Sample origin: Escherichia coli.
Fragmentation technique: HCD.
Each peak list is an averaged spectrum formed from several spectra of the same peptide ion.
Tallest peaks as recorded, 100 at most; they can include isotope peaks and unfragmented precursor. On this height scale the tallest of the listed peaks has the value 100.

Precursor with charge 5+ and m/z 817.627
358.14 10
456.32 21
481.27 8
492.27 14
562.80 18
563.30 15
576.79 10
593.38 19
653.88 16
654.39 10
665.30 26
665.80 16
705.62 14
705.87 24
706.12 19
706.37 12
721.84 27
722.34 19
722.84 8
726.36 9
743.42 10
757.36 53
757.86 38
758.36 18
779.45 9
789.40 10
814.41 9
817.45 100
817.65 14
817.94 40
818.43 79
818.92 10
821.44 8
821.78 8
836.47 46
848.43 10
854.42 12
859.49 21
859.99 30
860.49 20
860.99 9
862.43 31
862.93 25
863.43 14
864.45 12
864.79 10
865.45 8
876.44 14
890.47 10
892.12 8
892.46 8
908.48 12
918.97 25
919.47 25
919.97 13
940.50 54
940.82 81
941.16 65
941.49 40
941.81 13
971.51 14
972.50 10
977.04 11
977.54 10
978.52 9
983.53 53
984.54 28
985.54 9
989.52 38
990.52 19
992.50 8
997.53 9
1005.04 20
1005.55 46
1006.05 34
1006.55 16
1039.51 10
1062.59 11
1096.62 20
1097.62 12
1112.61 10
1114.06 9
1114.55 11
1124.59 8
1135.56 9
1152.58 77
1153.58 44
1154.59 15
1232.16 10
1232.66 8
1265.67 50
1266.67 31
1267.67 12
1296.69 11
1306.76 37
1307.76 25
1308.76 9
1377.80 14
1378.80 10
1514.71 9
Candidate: LNAQPHGASLYLPMEGLNC[Carbamidomethyl]YRHAIAPLLFGADHPVLK 99%
PTMs: carbamidomethylation on C19
Share of listed intensity explained: 48%
Backbone bonds with an ion: 15 of 36
From protein: Aromatic-amino-acid aminotransferase (tyrB, P04693)
Residues: 56-92
Taxon: Escherichia coli
Order taken from the database: L1-A8, P13-M14, G16-I24, P26-L27, A31-D32, P34-K37
Fragment annotation: int. PME (358.14); y4 (456.32); y9 2+ (492.27); int. PHGASL (563.30); b11 2+ (576.79); y5 (593.38); y12 2+ (653.88); y12 2+ isotope (654.39); y7 (779.45); b8 (789.40); y22 3+ (821.44); y22 3+ isotope (821.78); y8 (836.47); y23 3+ (864.45); y23 3+ isotope (864.79); b9 (876.44); y25 3+ (940.50); y25 3+ isotope (940.82); y25 3+ 2nd isotope (941.16); y25 3+ 3rd isotope (941.49); b10-H2O (971.51); b10-H2O isotope (972.50); y9 (983.53); y9 isotope (984.54); y9 2nd isotope (985.54); b10 (989.52); b10 isotope (990.52); y10 (1096.62); y10 isotope (1097.62); a11 (1124.59); b11-NH3 (1135.56); b11 (1152.58); b11 isotope (1153.58); b11 2nd isotope (1154.59); b12 (1265.67); b12 isotope (1266.67); b12 2nd isotope (1267.67); y12 (1306.76); y12 isotope (1307.76); y12 2nd isotope (1308.76); y13 (1377.80); y13 isotope (1378.80)